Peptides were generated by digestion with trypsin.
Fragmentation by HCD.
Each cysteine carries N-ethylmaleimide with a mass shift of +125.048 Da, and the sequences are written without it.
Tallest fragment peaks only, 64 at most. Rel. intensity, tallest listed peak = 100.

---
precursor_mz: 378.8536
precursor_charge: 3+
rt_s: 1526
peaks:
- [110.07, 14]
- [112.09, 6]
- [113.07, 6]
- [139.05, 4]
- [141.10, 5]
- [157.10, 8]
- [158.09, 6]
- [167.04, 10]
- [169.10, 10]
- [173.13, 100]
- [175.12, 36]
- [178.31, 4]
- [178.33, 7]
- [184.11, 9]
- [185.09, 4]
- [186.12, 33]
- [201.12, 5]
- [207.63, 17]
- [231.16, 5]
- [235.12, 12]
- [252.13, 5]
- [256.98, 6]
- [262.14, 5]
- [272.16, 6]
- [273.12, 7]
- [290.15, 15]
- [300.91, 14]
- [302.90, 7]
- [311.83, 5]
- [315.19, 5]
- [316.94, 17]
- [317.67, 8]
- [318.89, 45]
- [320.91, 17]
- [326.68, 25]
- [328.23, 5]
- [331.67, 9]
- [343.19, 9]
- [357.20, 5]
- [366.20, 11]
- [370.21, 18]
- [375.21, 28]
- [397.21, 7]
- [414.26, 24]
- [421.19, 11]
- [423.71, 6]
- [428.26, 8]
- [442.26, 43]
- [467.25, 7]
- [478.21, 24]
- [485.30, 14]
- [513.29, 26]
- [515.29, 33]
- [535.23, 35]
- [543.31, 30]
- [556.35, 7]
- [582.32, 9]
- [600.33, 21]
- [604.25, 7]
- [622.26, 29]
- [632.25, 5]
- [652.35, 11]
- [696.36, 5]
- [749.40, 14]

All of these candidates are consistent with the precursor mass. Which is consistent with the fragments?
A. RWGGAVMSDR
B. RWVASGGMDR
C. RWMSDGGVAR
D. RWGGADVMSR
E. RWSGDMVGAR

Final answer: B, RWVASGGMDR. Matches (b and y ions) = 3 for A, 9 for B, 2 for C, 2 for D and 2 for E.

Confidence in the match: 0.99
Assigned peaks:
175.12: y1
290.15: y2
421.19: y3
478.21: y4
535.23: y5
622.26: y6
343.19: b2
442.26: b3
513.29: b4
158.09: y1-NH3
273.12: y2-NH3
604.25: y6-H2O
582.32: b5-H2O
696.36: b7-H2O
315.19: a2
414.26: a3
485.30: a4
112.09: Imm-R-NH3